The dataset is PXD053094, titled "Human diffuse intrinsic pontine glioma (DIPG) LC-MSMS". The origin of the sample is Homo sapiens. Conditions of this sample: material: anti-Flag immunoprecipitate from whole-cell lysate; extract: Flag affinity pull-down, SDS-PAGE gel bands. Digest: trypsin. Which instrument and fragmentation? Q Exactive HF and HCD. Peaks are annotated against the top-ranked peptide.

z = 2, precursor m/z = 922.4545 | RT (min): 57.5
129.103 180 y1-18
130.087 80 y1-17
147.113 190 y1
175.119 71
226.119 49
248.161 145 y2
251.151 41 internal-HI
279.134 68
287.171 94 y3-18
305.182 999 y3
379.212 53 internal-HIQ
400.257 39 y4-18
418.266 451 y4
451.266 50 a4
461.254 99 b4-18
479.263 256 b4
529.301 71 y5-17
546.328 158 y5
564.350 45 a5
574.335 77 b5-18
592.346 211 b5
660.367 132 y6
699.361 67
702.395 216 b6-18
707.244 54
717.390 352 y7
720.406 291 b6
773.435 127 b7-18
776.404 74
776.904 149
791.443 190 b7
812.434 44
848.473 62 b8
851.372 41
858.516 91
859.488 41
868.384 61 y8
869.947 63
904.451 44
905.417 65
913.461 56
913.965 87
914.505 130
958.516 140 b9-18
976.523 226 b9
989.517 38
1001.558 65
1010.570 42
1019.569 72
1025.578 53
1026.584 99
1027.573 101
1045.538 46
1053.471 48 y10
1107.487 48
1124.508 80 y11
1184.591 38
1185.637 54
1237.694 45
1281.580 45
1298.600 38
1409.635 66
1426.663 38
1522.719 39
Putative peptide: EIVHIQAGQC[+47.9847]GNQIGTK
Certainty: fairly high, 90%
Elemental formula: C75H126N24O28S
Mass error: +2.7 ppm
Explained intensity: 71%
Bond coverage: 13 of 16
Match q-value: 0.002
Species: Homo sapiens
Neutral mass: 1842.894 Da